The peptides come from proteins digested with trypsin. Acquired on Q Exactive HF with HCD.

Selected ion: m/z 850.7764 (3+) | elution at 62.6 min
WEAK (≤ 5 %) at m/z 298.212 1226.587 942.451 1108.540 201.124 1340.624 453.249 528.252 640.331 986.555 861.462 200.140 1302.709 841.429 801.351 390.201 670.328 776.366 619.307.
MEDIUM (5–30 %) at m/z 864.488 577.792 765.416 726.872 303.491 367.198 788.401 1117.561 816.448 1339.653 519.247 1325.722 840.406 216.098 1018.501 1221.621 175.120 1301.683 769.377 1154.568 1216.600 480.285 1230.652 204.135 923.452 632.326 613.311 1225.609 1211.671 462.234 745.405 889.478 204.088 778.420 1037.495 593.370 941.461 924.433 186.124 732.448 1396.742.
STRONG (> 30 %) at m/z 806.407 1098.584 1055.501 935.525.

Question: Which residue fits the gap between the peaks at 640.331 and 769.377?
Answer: They sit 129.046 apart, and that matches glutamate (E) (residue mass 129.043).

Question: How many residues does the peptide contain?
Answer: Peptide length = 24 residues.

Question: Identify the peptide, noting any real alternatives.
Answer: IPVDSQEATNVANIYAVGDIIYGK [fairly confident, 95%]

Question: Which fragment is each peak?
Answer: y2-H2O at 186.124, y2 at 204.135, internal-SQ at 216.098, y3 at 367.198, internal-ANIY at 462.234, y4 at 480.285, y5 at 593.370, b6 at 640.331, y7 at 765.416, b7 at 769.377, b8 at 840.406, y8 at 864.488, b9-H2O at 923.452, b9-NH3 at 924.433, y9 at 935.525, b9 at 941.461, b10-H2O at 1037.495, b10 at 1055.501, y10 at 1098.584, b11 at 1154.568, y11 at 1211.671, b12 at 1225.609, y12 at 1325.722, b13 at 1339.653, y13 at 1396.742

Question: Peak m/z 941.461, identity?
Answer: The ion observed at m/z 941.461 is b9. It represents the first 9 residues (IPVDSQEAT), charge 1+.

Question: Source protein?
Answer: Thioredoxin reductase 1, mitochondrial (Trxr1, P91938), residues 413 to 436.